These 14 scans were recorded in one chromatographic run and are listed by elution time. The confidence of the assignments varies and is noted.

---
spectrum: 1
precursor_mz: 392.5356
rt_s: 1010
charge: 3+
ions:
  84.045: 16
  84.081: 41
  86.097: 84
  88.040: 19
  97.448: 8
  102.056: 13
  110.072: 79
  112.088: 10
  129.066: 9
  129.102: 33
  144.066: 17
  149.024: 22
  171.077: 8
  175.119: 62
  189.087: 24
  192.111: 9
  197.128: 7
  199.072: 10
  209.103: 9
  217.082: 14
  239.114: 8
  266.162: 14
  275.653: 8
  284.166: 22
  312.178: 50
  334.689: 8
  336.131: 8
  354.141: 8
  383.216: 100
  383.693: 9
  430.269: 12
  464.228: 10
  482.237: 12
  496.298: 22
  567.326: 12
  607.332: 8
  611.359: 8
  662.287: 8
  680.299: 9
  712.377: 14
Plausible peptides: none found
Precursor neutral mass: 1174.585 Da

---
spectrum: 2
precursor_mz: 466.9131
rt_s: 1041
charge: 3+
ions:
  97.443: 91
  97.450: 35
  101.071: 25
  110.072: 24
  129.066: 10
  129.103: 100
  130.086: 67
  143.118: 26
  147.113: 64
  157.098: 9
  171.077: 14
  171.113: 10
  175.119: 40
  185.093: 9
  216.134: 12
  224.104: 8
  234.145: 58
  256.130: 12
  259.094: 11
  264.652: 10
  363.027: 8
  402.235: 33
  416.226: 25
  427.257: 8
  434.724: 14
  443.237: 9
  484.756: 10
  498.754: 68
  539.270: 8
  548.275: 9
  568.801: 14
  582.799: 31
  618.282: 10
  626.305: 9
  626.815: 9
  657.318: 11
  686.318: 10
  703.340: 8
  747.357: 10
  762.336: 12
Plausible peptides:
#1 RRNESPGAQPASK at M+1	90%
Calculated monoisotopic mass: 1396.7171 Da | Matched intensity: 53% | From protein: Regulator of G-protein signaling 3 (Rgs3, Q9DC04) | Location: 808-820 | Precursor neutral mass: 1397.717 Da (M+1 peak)
Peaks accounted for: {"101.071": "immonium Q", "129.103": "y1-H2O", "130.086": "y1-NH3", "147.113": "y1", "216.134": "y2-H2O", "234.145": "y2", "256.130": "int PAS", "402.235": "y4", "427.257": "b3", "434.724": "b8++", "498.754": "b9++", "539.270": "b4-NH3", "582.799": "b11++"}

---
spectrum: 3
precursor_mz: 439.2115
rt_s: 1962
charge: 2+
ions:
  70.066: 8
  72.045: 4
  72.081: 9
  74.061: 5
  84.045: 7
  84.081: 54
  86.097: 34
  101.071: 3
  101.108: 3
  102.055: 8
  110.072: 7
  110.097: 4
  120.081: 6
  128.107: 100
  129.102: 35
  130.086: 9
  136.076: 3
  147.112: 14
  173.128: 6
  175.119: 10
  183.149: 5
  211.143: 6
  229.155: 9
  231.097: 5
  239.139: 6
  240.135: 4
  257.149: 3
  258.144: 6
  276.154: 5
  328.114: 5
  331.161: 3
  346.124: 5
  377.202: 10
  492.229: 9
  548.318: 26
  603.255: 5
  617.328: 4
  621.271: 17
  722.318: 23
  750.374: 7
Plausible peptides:
#1 (+42.01)-LTEDTEK	85%
Calculated monoisotopic mass: 876.4076 Da | Matched intensity: 77% | From protein: Ankyrin-2 (Ank2, Q8C8R3) | Location: 2118-2124 | Precursor neutral mass: 876.408 Da
Peaks accounted for: {"74.061": "immonium T", "84.045": "immonium E-H2O", "84.081": "immonium K-NH3", "86.097": "immonium L/I", "101.108": "immonium K", "102.055": "immonium E", "128.107": "a1", "129.102": "y1-H2O", "130.086": "y1-NH3", "147.112": "y1", "229.155": "a2", "231.097": "int TE", "239.139": "b2-H2O", "257.149": "b2", "258.144": "y2-H2O", "276.154": "y2", "328.114": "int TED-H2O", "346.124": "int TED", "377.202": "y3", "492.229": "y4", "603.255": "y5-H2O", "621.271": "y5", "722.318": "y6"}

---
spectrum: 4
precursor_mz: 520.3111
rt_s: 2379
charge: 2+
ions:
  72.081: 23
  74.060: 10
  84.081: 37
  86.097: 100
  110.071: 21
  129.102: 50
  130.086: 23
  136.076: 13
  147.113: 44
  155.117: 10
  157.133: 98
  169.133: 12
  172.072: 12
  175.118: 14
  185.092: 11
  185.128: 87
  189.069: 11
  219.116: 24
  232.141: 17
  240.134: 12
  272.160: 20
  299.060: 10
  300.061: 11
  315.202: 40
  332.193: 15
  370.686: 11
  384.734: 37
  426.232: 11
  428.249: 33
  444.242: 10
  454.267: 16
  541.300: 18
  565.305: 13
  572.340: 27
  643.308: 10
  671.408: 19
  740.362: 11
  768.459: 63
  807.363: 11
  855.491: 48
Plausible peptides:
#1 ALSPVKEPAK	99%
Calculated monoisotopic mass: 1038.6073 Da | Matched intensity: 75% | From protein: Synaptopodin (Synpo, Q8CC35) | Location: 803-812 | Precursor neutral mass: 1038.608 Da | Specificity: one end was not made by the enzyme
Peaks accounted for: {"72.081": "immonium V", "84.081": "immonium K-NH3", "86.097": "immonium L/I", "129.102": "y1-H2O", "130.086": "y1-NH3", "147.113": "y1", "157.133": "a2", "185.092": "int SP", "185.128": "b2", "272.160": "b3", "315.202": "y3", "384.734": "y7++", "426.232": "y4-H2O", "428.249": "y8++", "444.242": "y4", "454.267": "int PVKE", "572.340": "y5", "671.408": "y6", "768.459": "y7", "855.491": "y8"}

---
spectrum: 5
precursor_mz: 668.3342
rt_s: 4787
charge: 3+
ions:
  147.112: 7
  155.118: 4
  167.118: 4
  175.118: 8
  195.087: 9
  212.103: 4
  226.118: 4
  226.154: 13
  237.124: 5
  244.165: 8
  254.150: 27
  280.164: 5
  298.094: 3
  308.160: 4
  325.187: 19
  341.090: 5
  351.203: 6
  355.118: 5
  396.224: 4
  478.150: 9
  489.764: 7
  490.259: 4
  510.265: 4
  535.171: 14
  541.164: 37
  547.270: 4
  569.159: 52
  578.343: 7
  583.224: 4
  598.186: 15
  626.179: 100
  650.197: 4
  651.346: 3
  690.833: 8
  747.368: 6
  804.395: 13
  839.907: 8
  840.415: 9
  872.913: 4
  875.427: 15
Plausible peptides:
#1 (+26.02)-INAANIATDDERDKFAGR	75%
Precursor neutral mass: 2001.981 Da
Peaks accounted for: {"175.118": "y1", "226.154": "a2", "237.124": "b2-NH3", "254.150": "b2", "308.160": "b3-NH3", "325.187": "b3", "396.224": "b4", "489.764": "y8++", "510.265": "b5", "547.270": "y9++", "578.343": "y5", "690.833": "y12++", "747.368": "y13++", "804.395": "y14++", "839.907": "y15++", "840.415": "y15++ isotope", "875.427": "y16++"}

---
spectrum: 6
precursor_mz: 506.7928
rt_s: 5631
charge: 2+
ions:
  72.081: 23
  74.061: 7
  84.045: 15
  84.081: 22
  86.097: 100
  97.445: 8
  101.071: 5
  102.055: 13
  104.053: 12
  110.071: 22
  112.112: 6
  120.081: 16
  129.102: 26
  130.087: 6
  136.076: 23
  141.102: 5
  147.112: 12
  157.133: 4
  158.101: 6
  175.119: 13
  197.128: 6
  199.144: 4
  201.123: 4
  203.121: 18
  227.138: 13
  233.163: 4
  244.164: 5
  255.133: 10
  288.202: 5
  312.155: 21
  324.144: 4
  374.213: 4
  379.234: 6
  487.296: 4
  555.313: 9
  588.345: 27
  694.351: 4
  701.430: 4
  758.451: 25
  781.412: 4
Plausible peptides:
#1 (+26.02)-IDGITIQAR	85%
Calculated monoisotopic mass: 1011.5713 Da | Matched intensity: 49% | From protein: Spectrin alpha chain, non-erythrocytic 1 (Sptan1, P16546) | Location: 734-742 | Precursor neutral mass: 1011.571 Da
Peaks accounted for: {"74.061": "immonium T", "84.045": "immonium Q-NH3", "86.097": "immonium L/I", "101.071": "immonium Q", "112.112": "a1", "175.119": "y1", "227.138": "a2", "255.133": "b2", "312.155": "b3", "374.213": "y3", "487.296": "y4", "588.345": "y5", "701.430": "y6", "758.451": "y7"}

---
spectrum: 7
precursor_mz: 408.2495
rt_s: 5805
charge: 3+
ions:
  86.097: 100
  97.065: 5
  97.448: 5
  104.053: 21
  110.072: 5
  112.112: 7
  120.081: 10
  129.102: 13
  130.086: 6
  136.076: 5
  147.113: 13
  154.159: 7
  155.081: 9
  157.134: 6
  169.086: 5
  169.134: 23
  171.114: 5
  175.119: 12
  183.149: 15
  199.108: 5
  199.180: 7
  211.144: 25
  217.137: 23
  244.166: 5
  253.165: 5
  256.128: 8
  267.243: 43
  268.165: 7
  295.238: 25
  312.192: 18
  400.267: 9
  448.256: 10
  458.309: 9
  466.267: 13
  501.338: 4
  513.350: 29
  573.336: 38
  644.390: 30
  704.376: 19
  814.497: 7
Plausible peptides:
#1 (+26.02)-LATPGLMIRPK	85%
Calculated monoisotopic mass: 1221.7267 Da | Matched intensity: 58% | From protein: Sodium/potassium-transporting ATPase subunit beta-2 (Atp1b2, P14231) | Location: 77-87 | Precursor neutral mass: 1221.727 Da
Peaks accounted for: {"86.097": "immonium L/I", "104.053": "immonium M", "112.112": "a1", "129.102": "y1-H2O", "130.086": "y1-NH3", "147.113": "y1", "155.081": "int PG", "171.114": "int GL", "183.149": "a2", "199.108": "int TP", "211.144": "b2", "244.166": "y2", "256.128": "int TPG", "268.165": "int PGL", "312.192": "b3", "400.267": "y3", "448.256": "b5-H2O", "466.267": "b5", "513.350": "y4", "644.390": "y5", "814.497": "y7"}

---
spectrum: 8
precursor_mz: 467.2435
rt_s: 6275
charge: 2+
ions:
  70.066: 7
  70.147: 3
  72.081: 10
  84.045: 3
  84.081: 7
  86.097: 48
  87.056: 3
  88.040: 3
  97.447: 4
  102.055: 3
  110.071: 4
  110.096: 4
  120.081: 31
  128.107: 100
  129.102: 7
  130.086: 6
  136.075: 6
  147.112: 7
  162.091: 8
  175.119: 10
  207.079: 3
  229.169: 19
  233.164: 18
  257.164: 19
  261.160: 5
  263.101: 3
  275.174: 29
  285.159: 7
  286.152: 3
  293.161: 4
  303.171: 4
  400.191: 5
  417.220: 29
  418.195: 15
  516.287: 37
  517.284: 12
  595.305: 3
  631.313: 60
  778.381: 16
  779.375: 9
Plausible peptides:
#1 (+42.01)-LFDVGGQR	90%
Calculated monoisotopic mass: 932.4716 Da | Matched intensity: 72% | From protein: Guanine nucleotide-binding protein G(o) subunit alpha (Gnao1, P18872) | Location: 199-206 | Precursor neutral mass: 932.472 Da
Peaks accounted for: {"72.081": "immonium V", "84.045": "immonium Q-NH3", "86.097": "immonium L/I", "88.040": "immonium D", "120.081": "immonium F", "128.107": "a1", "175.119": "y1", "263.101": "int FD", "275.174": "a2", "285.159": "b2-H2O", "286.152": "y2-NH3", "303.171": "b2", "400.191": "b3-H2O", "417.220": "y4", "418.195": "b3", "516.287": "y5", "631.313": "b6", "778.381": "y7"}

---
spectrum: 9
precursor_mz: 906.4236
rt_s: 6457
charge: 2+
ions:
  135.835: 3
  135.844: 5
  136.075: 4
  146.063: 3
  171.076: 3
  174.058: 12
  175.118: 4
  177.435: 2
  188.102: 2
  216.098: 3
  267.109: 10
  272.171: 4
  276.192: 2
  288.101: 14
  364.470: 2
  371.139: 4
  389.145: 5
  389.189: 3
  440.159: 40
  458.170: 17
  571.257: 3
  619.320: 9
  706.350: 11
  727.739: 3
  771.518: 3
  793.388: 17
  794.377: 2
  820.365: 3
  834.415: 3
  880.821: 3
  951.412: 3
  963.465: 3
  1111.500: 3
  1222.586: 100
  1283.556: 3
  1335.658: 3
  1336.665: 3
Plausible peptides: unassigned
Precursor neutral mass: 1810.833 Da

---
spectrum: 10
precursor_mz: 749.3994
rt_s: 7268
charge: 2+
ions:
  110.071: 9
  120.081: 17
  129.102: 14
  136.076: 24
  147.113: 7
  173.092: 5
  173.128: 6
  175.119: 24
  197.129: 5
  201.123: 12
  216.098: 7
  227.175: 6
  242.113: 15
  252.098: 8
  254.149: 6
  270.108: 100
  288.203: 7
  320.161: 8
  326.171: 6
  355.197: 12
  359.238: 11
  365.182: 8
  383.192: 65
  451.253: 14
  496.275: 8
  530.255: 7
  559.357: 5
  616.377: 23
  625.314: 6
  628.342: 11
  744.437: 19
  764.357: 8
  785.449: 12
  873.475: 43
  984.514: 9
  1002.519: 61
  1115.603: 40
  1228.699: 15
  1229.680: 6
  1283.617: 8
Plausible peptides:
#1 (+26.02)-ENLLEEQGSIALR	85%
Calculated monoisotopic mass: 1496.7835 Da | Matched intensity: 73% | From protein: Spectrin alpha chain, non-erythrocytic 1 (Sptan1, P16546) | Location: 1033-1045 | Precursor neutral mass: 1496.784 Da
Peaks accounted for: {"173.128": "int SI-CO", "175.119": "y1", "201.123": "int SI", "227.175": "int LL", "242.113": "a2", "252.098": "b2-H2O", "270.108": "b2", "288.203": "y2", "355.197": "a3", "359.238": "y3", "365.182": "b3-H2O", "383.192": "b3", "496.275": "b4", "559.357": "y5", "616.377": "y6", "625.314": "b5", "744.437": "y7", "873.475": "y8", "984.514": "y9-H2O", "1002.519": "y9", "1115.603": "y10"}

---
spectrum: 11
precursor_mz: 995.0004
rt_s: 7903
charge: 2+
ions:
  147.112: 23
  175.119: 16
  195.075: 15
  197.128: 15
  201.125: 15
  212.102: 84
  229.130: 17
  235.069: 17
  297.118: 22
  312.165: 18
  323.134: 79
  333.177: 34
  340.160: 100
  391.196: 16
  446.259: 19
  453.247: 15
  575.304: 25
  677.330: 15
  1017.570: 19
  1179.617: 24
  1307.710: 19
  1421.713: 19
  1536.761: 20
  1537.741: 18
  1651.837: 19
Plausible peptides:
#1 (+26.02)-QGQIDNQYQSLLELGEK	85%
Calculated monoisotopic mass: 1987.9851 Da | Matched intensity: 72% | From protein: Isoform 2 of Spectrin alpha chain, non-erythrocytic 1 (Sptan1, P16546-2) | Location: 1046-1062 | Precursor neutral mass: 1987.986 Da
Peaks accounted for: {"147.112": "y1", "195.075": "b2-NH3", "201.125": "int SL", "212.102": "b2", "312.165": "a3", "323.134": "b3-NH3", "333.177": "y3", "340.160": "b3", "446.259": "y4", "453.247": "b4", "575.304": "y5", "1179.617": "y10", "1421.713": "y12", "1536.761": "y13"}

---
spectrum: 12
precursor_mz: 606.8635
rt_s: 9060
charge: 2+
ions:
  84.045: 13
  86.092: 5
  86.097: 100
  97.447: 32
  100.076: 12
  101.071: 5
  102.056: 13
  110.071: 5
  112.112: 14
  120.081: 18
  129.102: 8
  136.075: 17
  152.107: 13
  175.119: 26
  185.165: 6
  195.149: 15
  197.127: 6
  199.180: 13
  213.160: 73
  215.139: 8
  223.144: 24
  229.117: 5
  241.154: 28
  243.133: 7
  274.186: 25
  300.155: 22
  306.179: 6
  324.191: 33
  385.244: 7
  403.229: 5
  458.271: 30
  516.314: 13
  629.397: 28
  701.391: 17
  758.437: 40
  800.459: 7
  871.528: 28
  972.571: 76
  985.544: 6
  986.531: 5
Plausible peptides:
#1 (+26.02)-LTTLELLEVR	85%
Calculated monoisotopic mass: 1211.7125 Da | Matched intensity: 69% | From protein: Spectrin beta chain, non-erythrocytic 1 (Sptbn1, Q62261) | Location: 2079-2088 | Precursor neutral mass: 1211.712 Da
Peaks accounted for: {"84.045": "immonium E-H2O", "86.097": "immonium L/I", "102.056": "immonium E", "112.112": "a1", "175.119": "y1", "197.127": "int TL-H2O", "213.160": "a2", "215.139": "int TL", "223.144": "b2-H2O", "229.117": "int EV", "241.154": "b2", "243.133": "int LE", "274.186": "y2", "324.191": "b3-H2O", "403.229": "y3", "516.314": "y4", "629.397": "y5", "758.437": "y6", "871.528": "y7", "972.571": "y8"}

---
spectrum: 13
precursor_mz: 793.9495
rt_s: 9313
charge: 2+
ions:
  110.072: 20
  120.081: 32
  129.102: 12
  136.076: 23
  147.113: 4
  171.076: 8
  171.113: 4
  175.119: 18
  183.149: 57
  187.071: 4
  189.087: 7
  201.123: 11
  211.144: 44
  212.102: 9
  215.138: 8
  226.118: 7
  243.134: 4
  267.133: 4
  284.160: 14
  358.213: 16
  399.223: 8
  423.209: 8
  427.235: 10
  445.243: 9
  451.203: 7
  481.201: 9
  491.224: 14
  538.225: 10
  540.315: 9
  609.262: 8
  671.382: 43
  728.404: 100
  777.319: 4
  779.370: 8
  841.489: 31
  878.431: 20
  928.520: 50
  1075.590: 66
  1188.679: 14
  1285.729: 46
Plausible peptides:
#1 STLPIFSLGPSALQR	99%
Calculated monoisotopic mass: 1585.8828 Da | Matched intensity: 75% | From protein: Protein spire homolog 1 (Spire1, Q52KF3) | Location: 476-490 | Precursor neutral mass: 1585.884 Da | Specificity: one end was not made by the enzyme
Peaks accounted for: {"120.081": "immonium F", "171.076": "b2-H2O", "171.113": "int LG", "175.119": "y1", "183.149": "int LP-CO", "189.087": "b2", "201.123": "int SL", "211.144": "int LP", "215.138": "int TL", "284.160": "b3-H2O", "358.213": "int PIF", "399.223": "b4", "445.243": "int PIFS", "671.382": "y6", "728.404": "y7", "841.489": "y8", "928.520": "y9", "1075.590": "y10", "1188.679": "y11", "1285.729": "y12"}

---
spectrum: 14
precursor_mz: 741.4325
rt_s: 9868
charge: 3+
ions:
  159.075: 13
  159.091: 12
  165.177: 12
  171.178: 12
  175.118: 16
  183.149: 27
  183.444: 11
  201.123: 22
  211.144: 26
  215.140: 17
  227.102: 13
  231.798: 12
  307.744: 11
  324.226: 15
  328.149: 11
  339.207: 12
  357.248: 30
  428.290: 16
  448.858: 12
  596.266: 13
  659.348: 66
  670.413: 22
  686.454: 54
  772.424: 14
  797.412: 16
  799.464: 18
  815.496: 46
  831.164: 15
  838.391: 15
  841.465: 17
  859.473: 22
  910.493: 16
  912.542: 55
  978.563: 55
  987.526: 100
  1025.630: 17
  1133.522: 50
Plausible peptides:
#1 (+26.02)-SREIFLSQPILLELEAPLK	60%
Precursor neutral mass: 2221.276 Da
Peaks accounted for: {"183.149": "int PI-CO", "201.123": "int LS", "211.144": "int PI", "324.226": "int PIL", "357.248": "y3", "428.290": "y4", "659.348": "b5", "670.413": "y6", "772.424": "b6", "799.464": "y7", "841.465": "b7-H2O", "859.473": "b7", "912.542": "y8", "987.526": "b8", "1025.630": "y9"}

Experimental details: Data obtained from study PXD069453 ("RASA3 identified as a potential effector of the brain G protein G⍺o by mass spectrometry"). The sample comes from Mus musculus. Sample details: material: whole brain lysate immunoprecipitate; treatment: anti-Gαo IP, GDP; dose: 100 µM nucleotide; extract: gel plug in-gel tryptic digest. Peptides were produced with trypsin as the protease. The measurements used Q Exactive Plus as the mass spectrometer and HCD for fragmentation.